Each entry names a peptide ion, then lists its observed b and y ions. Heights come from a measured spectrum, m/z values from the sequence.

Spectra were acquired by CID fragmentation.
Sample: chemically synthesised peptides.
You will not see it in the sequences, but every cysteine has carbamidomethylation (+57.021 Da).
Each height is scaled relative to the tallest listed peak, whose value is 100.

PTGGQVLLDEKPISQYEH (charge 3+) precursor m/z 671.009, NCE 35
199.11,1 (b2)
285.12,1 (y2)
437.21,8 (y7 2+)
441.21,4 (b5)
448.18,3 (y3)
501.26,7 (y8 2+)
540.28,9 (b6)
565.78,23 (y9 2+)
576.24,1 (y4)
618.34,5 (b12 2+)
623.29,8 (y10 2+)
653.36,10 (b7)
663.27,5 (y5)
718.39,3 (b14 2+)
736.38,15 (y12 2+)
766.45,10 (b8)
776.36,3 (y6)
782.42,2 (b15 2+)
785.91,12 (y13 2+)
849.94,2 (y14 2+)
863.95,4 (b16 2+)
873.41,60 (y7)
878.45,8 (y15 2+)
881.47,25 (b9)
906.96,100 (y16 2+)
928.48,17 (b17 2+)
957.48,52 (y17 2+)
1001.51,3 (y8)
1010.52,9 (b10)
1130.55,4 (y9)
1138.61,3 (b11)
1245.57,2 (y10)
1358.66,2 (y11)

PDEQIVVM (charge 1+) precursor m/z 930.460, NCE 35
342.13,13 (b3)
470.19,24 (b4)
583.27,38 (b5)
682.34,83 (b6)
781.41,100 (b7)

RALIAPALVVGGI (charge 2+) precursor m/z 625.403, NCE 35
189.12,3 (y2)
228.15,1 (b2)
246.14,10 (y3)
345.21,35 (y4)
403.77,15 (b8 2+)
444.28,17 (y5)
453.30,81 (b9 2+)
454.31,11 (b4)
502.83,73 (b10 2+)
525.35,46 (b5)
531.35,66 (b11 2+)
557.37,5 (y6)
559.86,90 (b12 2+)
693.44,6 (b7)
725.46,38 (y8)
796.49,9 (y9)
806.52,40 (b8)
905.59,100 (b9)
1004.66,32 (b10)
1022.66,3 (y11)
1061.68,6 (b11)
1118.70,7 (b12)

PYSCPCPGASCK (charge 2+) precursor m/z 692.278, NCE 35
261.12,14 (b2)
307.14,4 (y2)
310.15,2 (y6 2+)
348.16,13 (b3)
394.18,16 (y3)
438.69,4 (y8 2+)
465.21,5 (y4)
508.19,25 (b4)
518.70,7 (y9 2+)
522.23,5 (y5)
562.22,7 (y10 2+)
605.24,9 (b5)
619.29,50 (y6)
643.75,22 (y11 2+)
765.27,19 (b6)
779.32,8 (y7)
862.32,2 (b7)
876.37,100 (y8)
919.34,3 (b8)
990.38,9 (b9)
1036.40,22 (y9)
1077.41,3 (b10)
1123.43,77 (y10)
1237.44,5 (b11)
1286.50,5 (y11)

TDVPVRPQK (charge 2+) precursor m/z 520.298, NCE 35
217.08,8 (b2)
316.15,5 (b3)
362.73,34 (y6 2+)
372.22,3 (y3)
412.26,100 (y7 2+)
469.77,1 (y8 2+)
528.33,3 (y4)
627.39,4 (y5)
668.37,3 (b6)
724.45,63 (y6)
823.51,3 (y7)
893.48,2 (b8)

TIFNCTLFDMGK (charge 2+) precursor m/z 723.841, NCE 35
215.14,4 (b2)
335.17,7 (y3)
362.21,3 (b3)
450.20,17 (y4)
476.25,4 (b4)
597.27,17 (y5)
616.78,100 (y10 2+)
636.28,4 (b5)
673.32,2 (y11 2+)
710.35,7 (y6)
737.33,1 (b6)
811.40,14 (y7)
850.41,3 (b7)
971.43,12 (y8)
997.48,5 (b8)
1085.48,22 (y9)
1112.51,6 (b9)
1232.54,54 (y10)
1243.55,5 (b10)
1300.57,1 (b11)

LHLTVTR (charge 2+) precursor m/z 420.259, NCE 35
251.15,56 (b2)
276.17,2 (y2)
364.23,67 (b3)
375.24,4 (y3)
465.28,2 (b4)
476.28,27 (y4)
589.37,100 (y5)